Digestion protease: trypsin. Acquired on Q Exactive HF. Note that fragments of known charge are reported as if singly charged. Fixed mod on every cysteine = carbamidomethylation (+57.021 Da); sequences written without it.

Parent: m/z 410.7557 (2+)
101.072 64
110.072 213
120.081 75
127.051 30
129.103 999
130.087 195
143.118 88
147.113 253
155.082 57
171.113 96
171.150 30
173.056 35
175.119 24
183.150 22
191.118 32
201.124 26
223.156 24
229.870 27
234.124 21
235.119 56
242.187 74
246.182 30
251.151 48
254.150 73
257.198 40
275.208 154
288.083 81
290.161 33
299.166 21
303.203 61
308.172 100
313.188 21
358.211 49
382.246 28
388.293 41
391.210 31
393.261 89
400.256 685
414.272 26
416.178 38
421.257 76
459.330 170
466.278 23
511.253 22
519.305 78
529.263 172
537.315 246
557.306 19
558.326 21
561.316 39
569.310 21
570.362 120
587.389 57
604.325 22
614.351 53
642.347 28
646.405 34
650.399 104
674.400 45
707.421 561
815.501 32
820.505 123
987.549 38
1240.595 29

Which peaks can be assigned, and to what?
y1+ +K 147.113
y2+ +V 246.182
y3+ +G 303.203
y4+ +P 400.256
y5+ +H 537.315
y6+ +L 650.399
y7+ +G 707.421
b2+ +LG 171.113
b4+ +LH 421.257
b7+ +PGV 674.400
y1-H2O+ 129.103
y1-NH3+ 130.087
y4-H2O+ 382.246
a2+ 143.118
a4+ 393.261
a7+ 646.405
p+ 820.505
internal PG 155.082
internal LH-CO 223.156
internal HP 235.119
internal LH 251.151
internal PGV 254.150
internal GLH 308.172
internal HPGV 391.210
immonium H 110.072

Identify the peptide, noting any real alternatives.
LGLHPGVK (confidence 99%)